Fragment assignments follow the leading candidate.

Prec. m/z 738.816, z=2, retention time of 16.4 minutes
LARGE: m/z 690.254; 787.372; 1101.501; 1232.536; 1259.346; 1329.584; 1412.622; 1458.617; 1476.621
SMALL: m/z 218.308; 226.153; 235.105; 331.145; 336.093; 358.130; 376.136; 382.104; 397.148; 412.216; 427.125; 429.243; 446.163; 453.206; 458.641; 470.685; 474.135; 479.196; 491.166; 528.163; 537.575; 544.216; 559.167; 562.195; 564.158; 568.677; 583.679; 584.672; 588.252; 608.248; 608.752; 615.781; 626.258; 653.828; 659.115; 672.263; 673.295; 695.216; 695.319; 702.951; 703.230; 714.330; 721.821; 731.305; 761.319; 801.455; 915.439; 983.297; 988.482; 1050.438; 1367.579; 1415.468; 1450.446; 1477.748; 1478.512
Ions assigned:
1476.621	prec
787.372	y7
1329.584	y12
1232.536	y11
1101.501	y10
690.254	b6
544.216	PC[Carbamidomethyl]TGQ internal
562.195	b5
915.439	y8
429.243	y4
626.258	b6-CH4SO
358.130	b3-H2O
491.166	b4
673.295	y6-NH3
412.216	y4-NH3
376.136	b3
226.153	y2-H2O
Potential peptides: {"M[Oxidation]PMDAQPC[Carbamidomethyl]TGQPK": "very strong, 98%"}
Formula: C59H97N17O21S3; Explained intensity: 53%; Bond coverage: 7 of 12; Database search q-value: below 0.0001; Order taken from the database: P7-T9, G10-K13

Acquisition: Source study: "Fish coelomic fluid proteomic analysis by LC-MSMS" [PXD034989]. Proteins were proteolysed with trypsin. Spectrometer: timsTOF Pro.